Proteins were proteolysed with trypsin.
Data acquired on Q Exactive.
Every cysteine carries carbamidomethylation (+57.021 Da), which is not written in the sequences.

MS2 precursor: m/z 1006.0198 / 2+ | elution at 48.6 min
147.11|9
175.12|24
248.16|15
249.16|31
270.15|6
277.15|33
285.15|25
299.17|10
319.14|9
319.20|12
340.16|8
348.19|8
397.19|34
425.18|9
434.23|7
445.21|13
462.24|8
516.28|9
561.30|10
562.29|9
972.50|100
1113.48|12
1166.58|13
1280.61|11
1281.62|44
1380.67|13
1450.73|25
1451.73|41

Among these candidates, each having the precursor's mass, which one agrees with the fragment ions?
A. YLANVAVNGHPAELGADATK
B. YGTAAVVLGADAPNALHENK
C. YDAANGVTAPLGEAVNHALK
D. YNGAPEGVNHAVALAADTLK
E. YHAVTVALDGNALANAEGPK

Best fit: A
Compare the matched b and y ions: 12 for A, 1 for B, 1 for C, 2 for D and 1 for E.

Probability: 0.99
Marked peaks: y1 (147.11) | y2 (248.16) | y3 (319.20) | y6 (562.29) | y10 (972.50) | y12 (1166.58) | y13 (1280.61) | y15 (1450.73) | b2 (277.15) | b3 (348.19) | b4 (462.24) | b5 (561.30) | b4-NH3 (445.21) | a2 (249.16) | int. ANV (285.15) | int. LAN (299.17) | y15 13C (1451.73)